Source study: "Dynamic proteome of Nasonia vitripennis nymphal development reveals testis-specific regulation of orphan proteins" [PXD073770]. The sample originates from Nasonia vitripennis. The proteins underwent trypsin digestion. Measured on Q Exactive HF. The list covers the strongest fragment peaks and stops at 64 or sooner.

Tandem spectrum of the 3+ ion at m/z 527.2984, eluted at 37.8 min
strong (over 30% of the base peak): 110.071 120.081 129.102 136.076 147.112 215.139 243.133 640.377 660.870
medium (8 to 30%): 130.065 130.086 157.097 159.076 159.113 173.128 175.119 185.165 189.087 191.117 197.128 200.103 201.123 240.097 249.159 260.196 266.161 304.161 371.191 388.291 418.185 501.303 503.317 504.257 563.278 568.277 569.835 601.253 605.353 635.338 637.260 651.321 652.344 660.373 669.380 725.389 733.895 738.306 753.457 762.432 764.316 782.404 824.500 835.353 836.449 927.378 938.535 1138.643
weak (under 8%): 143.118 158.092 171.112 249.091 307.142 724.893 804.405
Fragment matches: 147.112 [y1] | 260.196 [y2] | 388.291 [y3] | 503.317 [y4] | 640.377 [y5] | 753.457 [y6] | 824.500 [y7] | 938.535 [y8] | 1138.643 [y10] | 569.835 [y10^2] | 605.353 [y11^2] | 669.380 [y12^2] | 733.895 [y13^2] | 243.133 [b2] | 371.191 [b3] | 129.102 [y1-H2O] | 130.086 [y1-NH3] | 660.373 [y12-H2O^2] | 660.870 [y12-NH3^2] | 724.893 [y13-H2O^2] | 725.389 [y13-NH3^2] | 652.344 [b12-NH3^2] | 215.139 [a2] | 159.076 [int(AS)] | 173.128 [int(SL-CO)] | 200.103 [int(QA)] | 201.123 [int(SL)] | 110.071 [H immonium]
Rank 1: LEQASLNAIHDKLK - 99%
Mass error: +0.3 ppm; Share of listed intensity explained: 56%; Cleavages seen: 12 of 13; Taxon: Nasonia vitripennis; Observed mass: 1578.873 Da